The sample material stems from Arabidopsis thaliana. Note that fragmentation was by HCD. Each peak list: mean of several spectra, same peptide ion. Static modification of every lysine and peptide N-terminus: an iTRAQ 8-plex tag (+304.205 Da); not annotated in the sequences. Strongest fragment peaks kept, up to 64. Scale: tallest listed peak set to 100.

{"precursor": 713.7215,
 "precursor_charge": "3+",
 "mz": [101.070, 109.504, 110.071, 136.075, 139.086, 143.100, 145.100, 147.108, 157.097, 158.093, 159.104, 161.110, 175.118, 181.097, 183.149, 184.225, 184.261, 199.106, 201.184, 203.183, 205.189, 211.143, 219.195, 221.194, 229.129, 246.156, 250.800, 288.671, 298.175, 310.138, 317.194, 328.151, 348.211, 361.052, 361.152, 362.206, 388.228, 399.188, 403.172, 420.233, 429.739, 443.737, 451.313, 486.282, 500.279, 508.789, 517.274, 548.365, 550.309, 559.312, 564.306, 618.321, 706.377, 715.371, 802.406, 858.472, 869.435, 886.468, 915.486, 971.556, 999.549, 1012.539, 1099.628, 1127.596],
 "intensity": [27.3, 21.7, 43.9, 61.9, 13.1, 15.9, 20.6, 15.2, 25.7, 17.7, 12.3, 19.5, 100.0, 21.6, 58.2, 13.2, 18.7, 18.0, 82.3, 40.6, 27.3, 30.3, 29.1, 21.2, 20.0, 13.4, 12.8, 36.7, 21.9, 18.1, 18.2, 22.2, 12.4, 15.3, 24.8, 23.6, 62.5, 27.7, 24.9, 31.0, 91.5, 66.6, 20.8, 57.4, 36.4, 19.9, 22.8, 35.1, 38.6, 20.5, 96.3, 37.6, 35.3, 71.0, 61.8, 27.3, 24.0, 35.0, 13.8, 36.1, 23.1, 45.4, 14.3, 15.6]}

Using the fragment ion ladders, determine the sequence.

With a charge of 3+, the precursor at m/z 713.7215 amounts to 2138.143 Da as a neutral molecule.

The y series is read from the C-terminus and starts from water plus a proton (19.018):
y1 175.118: +156.100 = R
y2 246.156: +71.038 = A
y3 317.194: +71.038 = A
y4 388.228: +71.034 = A
y5 517.274: +129.046 = E
y6 618.321: +101.047 = T
y7 715.371: +97.050 = P
y8 802.406: +87.035 = S
y9 915.486: +113.080 = L/I
y10 1012.539: +97.053 = P
Going from the last y ion to the whole peptide (MH+): 1126.61 = a gap (residues unknown)

Take a proton (1.007) as the start and read the b series from the N-terminus:
b1 420.233: +419.226 = D with the terminal +304.21
b(n) 886.468: +466.235 = a gap (residues unknown)
b(n) 999.549: +113.081 = L/I
b(n) 1127.596: +128.047 = Q

These steps get as far as D[466.235 Da]LQPLSPTEAAAR, leaving the gaps open. Mass does not tell L from I, so L stands for either.

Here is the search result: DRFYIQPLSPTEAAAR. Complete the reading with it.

Gap 466.235 -> RFY (466.233)
Peptide mass: 2138.143 Da (calculated).

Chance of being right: 0.99
Matched peaks:
ion	m/z
Imm-Q	101.070
Imm-Y	136.075
y(1)-NH3	158.093
y(3)^2	159.104
y(1)	175.118
int(PT-H2O)	181.097
int(PL-CO)	183.149
int(PT)	199.106
int(PL)	211.143
y(2)-NH3	229.129
y(2)	246.156
b(2)^2	288.671
int(PLS)	298.175
int(PTE-H2O)	310.138
y(3)	317.194
int(PTE)	328.151
b(3)^2	362.206
y(4)	388.228
int(PTEA)	399.188
b(1)	420.233
b(4)^2	443.737
b(5)^2	500.279
y(5)	517.274
b(2)-NH3	559.312
b(6)^2	564.306
y(6)	618.321
b(3)-NH3	706.377
y(7)	715.371
y(8)	802.406
a(4)	858.472
b(4)-NH3	869.435
b(4)	886.468
y(9)	915.486
a(5)	971.556
b(5)	999.549
y(10)	1012.539
a(6)	1099.628
b(6)	1127.596